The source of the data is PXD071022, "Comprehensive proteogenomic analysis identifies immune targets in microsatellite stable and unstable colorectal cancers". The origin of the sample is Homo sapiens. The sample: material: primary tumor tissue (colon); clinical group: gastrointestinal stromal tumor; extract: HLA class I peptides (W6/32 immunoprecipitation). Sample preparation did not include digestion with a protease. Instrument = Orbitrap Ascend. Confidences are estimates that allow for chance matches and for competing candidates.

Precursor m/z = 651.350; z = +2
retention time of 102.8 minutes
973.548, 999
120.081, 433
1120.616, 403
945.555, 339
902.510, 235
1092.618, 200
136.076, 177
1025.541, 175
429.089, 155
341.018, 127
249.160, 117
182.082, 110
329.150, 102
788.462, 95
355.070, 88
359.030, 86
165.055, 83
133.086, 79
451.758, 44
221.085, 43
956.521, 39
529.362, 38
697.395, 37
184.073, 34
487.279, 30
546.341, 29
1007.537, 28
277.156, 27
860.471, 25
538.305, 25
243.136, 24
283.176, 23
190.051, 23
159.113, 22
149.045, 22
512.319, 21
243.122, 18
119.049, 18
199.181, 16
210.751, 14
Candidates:
  YIIRLENAFY, probability 0.99
PTMs: none
Elemental formula: C63H92N14O16
Theoretical neutral mass: 1300.6816 Da
Protein match: Trafficking protein particle complex subunit 11 (TRAPPC11, Q7Z392)
Organism: Homo sapiens
Measured neutral mass: 1300.685 Da
Marked peaks:
973.548, 999 <b8>
120.081, 433 <Imm-F>
1120.616, 403 <b9>
945.555, 339 <a8>
902.510, 235 <b7>
1092.618, 200 <a9>
136.076, 177 <Imm-Y>
1025.541, 175 <y8>
429.089, 155 <unknown>
341.018, 127 <unknown>
249.160, 117 <a2>
182.082, 110 <y1>
329.150, 102 <y2>
788.462, 95 <b6>
355.070, 88 <unknown>
359.030, 86 <unknown>
165.055, 83 <unknown>
133.086, 79 <unknown>
451.758, 44 <b7++>
221.085, 43 <unknown>
956.521, 39 <b8-NH3>
529.362, 38 <unknown>
697.395, 37 <unknown>
184.073, 34 <unknown>
487.279, 30 <b8++>
546.341, 29 <b4>
1007.537, 28 <y8-H2O>
277.156, 27 <b2>
860.471, 25 <unknown>
538.305, 25 <unknown>
243.136, 24 <int LE>
283.176, 23 <unknown>
190.051, 23 <unknown>
159.113, 22 <unknown>
149.045, 22 <unknown>
512.319, 21 <int IRLE>
243.122, 18 <unknown>
119.049, 18 <unknown>
199.181, 16 <unknown>
210.751, 14 <unknown>